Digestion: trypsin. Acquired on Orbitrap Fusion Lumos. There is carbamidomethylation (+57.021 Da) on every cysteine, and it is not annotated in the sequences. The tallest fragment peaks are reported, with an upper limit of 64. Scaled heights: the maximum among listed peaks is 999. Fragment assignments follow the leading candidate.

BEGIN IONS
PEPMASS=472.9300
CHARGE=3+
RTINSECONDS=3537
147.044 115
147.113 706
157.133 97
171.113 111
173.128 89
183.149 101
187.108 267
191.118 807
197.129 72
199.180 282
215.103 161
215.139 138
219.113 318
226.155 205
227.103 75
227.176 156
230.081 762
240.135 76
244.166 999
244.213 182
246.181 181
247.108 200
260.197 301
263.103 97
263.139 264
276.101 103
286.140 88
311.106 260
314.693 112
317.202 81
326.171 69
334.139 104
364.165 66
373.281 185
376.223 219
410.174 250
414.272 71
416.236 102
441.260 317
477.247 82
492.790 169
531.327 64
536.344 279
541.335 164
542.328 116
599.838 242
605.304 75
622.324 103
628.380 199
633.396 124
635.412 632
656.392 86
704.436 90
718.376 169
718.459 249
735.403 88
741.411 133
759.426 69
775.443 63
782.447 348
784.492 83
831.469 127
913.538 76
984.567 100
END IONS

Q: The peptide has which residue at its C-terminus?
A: It is lysine (K).

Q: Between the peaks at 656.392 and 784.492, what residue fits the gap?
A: Peak-to-peak difference 128.100; matches lysine (K), residue mass 128.095.

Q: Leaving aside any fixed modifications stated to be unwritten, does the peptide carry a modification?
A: No modifications to list.

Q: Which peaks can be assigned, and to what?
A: {"y1": 147.11, "a2": 191.12, "b2": 219.11, "y2-18": 226.16, "y2": 244.17, "internal DVA": 286.14, "b3": 334.14, "y4": 414.27, "y9^2": 492.79, "y10^2": 542.33, "y11^2": 599.84, "y6": 656.39, "y7": 784.49, "y8": 913.54, "y9": 984.57}

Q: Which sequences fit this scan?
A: AFDVAEKELGIPK 99%
Probably mixed in: YM[+15.9949]VYLLK (2+, m/z 473.26): y2 260.20, b2 311.11, y3 373.28, b3 410.17, y4 536.34, y5 635.41, y6 782.45